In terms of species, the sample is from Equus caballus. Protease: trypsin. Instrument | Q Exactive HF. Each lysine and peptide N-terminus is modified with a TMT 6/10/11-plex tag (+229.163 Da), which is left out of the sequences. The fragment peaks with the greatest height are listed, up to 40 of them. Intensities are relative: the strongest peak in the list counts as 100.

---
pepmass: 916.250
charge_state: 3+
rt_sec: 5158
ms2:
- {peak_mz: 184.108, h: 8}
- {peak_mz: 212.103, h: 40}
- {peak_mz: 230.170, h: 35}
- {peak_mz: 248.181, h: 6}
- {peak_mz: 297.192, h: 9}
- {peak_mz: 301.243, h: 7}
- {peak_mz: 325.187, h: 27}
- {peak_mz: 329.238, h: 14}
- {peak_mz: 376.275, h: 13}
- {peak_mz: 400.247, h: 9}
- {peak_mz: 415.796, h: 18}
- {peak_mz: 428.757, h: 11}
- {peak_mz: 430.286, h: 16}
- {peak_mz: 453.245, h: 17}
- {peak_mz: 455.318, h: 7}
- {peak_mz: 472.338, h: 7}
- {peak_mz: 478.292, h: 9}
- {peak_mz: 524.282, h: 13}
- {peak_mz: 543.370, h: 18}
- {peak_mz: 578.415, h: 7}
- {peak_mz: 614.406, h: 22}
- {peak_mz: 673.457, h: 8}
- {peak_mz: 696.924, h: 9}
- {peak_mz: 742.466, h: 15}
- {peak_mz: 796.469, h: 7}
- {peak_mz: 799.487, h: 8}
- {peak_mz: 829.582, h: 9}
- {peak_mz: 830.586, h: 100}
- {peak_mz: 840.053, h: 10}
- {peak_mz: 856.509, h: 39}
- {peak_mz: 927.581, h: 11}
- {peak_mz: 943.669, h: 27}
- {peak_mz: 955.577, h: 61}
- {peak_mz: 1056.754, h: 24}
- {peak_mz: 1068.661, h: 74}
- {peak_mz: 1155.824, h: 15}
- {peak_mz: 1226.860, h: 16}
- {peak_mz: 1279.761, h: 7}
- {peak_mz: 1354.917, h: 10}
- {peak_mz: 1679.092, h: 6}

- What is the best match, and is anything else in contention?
  VTIAQGGVLPNIQAVLLPKK (99%)

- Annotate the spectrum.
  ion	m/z
y1	376.275
y3	830.586
y3²⁺	415.796
y4	943.669
y4²⁺	472.338
y5	1056.754
y6	1155.824
y6²⁺	578.415
y7	1226.860
y8	1354.917
y11	1679.092
y11²⁺	840.053
b1	329.238
b2	430.286
b3	543.370
b4	614.406
b5	742.466
b6	799.487
b7	856.509
b8	955.577
b9	1068.661
b11	1279.761
a1	301.243
a8	927.581
int PN-CO	184.108
int PN	212.103
int LPN	325.187
int PNIQ	453.245
int PK	455.318
int PNIQA	524.282
intact tag	230.170

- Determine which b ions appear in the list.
  b1, b2, b3, b4, b5, b6, b7, b8, b9 and b11.

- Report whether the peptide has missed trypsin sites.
  1 missed, following K19.

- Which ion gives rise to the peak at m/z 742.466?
  The ion b5 gives the peak at m/z 742.466; it corresponds to the first 5 residues (VTIAQ), charge 1+.